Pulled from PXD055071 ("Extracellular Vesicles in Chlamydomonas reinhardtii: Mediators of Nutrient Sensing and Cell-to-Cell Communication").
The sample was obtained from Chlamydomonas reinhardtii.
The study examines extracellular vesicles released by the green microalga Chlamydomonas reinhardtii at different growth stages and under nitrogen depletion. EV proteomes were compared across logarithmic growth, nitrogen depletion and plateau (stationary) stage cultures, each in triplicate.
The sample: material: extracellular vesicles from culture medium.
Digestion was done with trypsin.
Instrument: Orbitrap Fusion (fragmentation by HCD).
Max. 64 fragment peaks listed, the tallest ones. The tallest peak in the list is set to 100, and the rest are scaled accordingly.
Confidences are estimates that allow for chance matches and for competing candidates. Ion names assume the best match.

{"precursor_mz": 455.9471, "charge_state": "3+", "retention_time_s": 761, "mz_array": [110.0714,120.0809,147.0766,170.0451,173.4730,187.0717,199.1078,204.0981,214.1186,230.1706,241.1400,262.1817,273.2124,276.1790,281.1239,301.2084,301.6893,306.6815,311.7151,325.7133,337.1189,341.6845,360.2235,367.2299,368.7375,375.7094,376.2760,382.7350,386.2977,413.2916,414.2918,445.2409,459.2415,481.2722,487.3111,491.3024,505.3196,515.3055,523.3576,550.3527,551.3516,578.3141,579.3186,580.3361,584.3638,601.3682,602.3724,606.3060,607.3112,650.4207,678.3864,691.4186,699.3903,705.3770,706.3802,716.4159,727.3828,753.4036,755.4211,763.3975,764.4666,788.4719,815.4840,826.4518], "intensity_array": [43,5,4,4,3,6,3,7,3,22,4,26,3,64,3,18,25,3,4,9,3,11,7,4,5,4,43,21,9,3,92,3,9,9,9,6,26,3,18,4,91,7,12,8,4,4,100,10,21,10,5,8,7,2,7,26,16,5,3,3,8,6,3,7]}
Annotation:
376.2760 → y1 +K(tmt)
505.3196 → y2 +E
602.3724 → y3 +P
301.6893 → y3^2
716.4159 → y4 +N
815.4840 → y5 +V
301.2084 → b1 +(tmt)-A
414.2918 → b2 +L
551.3516 → b3 +H
276.1790 → b3^2
650.4207 → b4 +V
325.7133 → b4^2
764.4666 → b5 +N
382.7350 → b5^2
487.3111 → y2-18
584.3638 → y3-18
699.3903 → y4-17
273.2124 → a1
386.2977 → a2
523.3576 → a3
214.1186 → int VN
110.0714 → imm. H
230.1706 → intact tag
Candidates: {"(tmt)-ALHVNPEK(tmt)": "99%"}
Mass error: +0.9 ppm; Matched intensity: 71%; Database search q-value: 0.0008; Protein match: MPN domain-containing protein (CHLRE_01g016050v5, A0A2K3E5Q8); Location: 2006-2013; Species: Chlamydomonas reinhardtii; Neutral mass: 1364.819 Da; Order not fixed by the main ion series: none